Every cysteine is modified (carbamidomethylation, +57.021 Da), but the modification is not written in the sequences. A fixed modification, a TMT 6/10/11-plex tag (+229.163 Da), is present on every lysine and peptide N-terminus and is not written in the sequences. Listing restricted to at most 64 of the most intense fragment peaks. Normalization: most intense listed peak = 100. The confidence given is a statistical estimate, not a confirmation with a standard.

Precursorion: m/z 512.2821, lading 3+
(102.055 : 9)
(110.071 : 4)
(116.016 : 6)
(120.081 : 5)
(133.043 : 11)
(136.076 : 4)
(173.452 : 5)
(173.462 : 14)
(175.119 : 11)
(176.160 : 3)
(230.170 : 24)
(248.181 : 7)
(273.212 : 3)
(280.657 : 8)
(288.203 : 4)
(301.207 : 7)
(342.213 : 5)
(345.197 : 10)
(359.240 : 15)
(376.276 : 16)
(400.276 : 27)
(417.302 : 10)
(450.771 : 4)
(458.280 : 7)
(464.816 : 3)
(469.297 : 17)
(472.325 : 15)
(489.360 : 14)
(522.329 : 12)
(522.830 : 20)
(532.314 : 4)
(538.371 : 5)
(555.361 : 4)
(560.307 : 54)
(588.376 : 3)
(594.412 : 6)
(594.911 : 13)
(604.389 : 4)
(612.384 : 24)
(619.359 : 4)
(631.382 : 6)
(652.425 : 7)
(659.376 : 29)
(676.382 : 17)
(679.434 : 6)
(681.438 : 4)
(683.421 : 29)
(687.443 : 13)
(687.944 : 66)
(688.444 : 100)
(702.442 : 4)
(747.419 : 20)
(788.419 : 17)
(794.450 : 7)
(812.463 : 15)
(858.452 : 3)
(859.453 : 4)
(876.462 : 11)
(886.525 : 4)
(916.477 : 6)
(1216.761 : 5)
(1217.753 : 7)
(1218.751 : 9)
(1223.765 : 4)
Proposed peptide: AVCVEAGM[+15.9949]IALR (99%)
Mods: oxidation on M8
Formula: C62[13C]4H116N17[15N]O19S2
Calculated monoisotopic mass: 1533.8210 Da
Precursor error: +2.3 ppm
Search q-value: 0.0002
Source protein: 26S proteasome regulatory subunit 6A (PSMC3, P17980)
Taxon: Homo sapiens
Order not shown by the fragments: none
Assigned peaks: b3+ at 560.307, y7-CH4SO+ at 683.421, b4+ at 659.376, b2+ at 400.276, y6-CH4SO+ at 612.384, intact tag at 230.170, y7+ at 747.419, b5+ at 788.419, y6+ at 676.382, y8-CH4SO+ at 812.463, y4+ at 472.325, y3+ at 359.240, y8+ at 876.462, y1+ at 175.119, immonium C(cam) at 133.043, immonium E at 102.055, b1+ at 301.207, b7+ at 916.477, a4+ at 631.382, y3-NH3+ at 342.213, a3+ at 532.314, y5+ at 619.359, y5-CH4SO+ at 555.361, b6+ at 859.453, y2+ at 288.203, y8-H2O+ at 858.452, a1+ at 273.212

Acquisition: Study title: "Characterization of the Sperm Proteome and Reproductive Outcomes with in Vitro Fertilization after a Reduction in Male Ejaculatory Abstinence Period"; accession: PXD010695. The material is from Homo sapiens. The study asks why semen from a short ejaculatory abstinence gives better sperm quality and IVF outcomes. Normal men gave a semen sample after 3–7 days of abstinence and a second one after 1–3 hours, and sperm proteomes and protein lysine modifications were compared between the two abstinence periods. Conditions of this sample: material: sperm from semen; clinical group: normal. Cleaved with trypsin. The measurements used Orbitrap Fusion as the mass spectrometer and HCD for fragmentation.